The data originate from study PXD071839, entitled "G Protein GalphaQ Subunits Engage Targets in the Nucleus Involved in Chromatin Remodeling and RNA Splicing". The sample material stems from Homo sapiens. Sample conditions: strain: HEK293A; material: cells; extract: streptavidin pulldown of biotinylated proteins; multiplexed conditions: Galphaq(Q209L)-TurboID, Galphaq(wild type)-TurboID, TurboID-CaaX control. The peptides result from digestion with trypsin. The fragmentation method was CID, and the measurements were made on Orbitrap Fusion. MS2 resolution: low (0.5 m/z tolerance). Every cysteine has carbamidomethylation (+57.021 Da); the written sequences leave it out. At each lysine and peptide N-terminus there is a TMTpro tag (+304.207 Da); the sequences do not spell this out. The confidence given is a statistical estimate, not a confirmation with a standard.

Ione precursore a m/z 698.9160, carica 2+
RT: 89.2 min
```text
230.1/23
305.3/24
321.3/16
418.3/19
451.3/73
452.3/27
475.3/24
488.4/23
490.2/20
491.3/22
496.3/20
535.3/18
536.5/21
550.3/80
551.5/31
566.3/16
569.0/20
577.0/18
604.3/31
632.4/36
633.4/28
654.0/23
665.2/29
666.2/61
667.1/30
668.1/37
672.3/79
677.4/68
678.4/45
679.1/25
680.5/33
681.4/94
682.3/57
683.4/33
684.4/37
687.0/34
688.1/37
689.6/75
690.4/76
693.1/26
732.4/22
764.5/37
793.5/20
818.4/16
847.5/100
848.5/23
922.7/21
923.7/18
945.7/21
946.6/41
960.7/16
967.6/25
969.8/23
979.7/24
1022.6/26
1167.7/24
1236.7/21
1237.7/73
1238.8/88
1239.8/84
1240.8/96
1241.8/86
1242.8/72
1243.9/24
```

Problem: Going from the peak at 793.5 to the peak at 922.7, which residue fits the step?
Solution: A difference of 129.2 is observed; it matches glutamate (E), residue mass 129.0.

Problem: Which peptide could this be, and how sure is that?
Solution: GLEQDVK
Chance of being right: 0.90
Lower-ranked matches: none

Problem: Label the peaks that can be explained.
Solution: 451.3 (y1); 452.3 (y1 isotope); 475.3 (b2); 550.3 (y2); 551.5 (y2 isotope); 604.3 (b3); 665.2 (y3); 689.6 (parent-H2O++); 732.4 (b4); 793.5 (y4); 847.5 (b5); 848.5 (b5 isotope); 922.7 (y5); 946.6 (b6)

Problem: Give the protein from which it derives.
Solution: Microtubule cross-linking factor 2 (MTCL2, O94964), residues 298 to 304.

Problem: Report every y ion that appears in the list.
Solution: y1, y2, y3, y4 and y5.

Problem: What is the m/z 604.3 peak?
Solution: m/z 604.3 is b3: the first 3 residues (GLE), charge 1+.

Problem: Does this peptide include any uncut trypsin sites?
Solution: Missed sites: 0.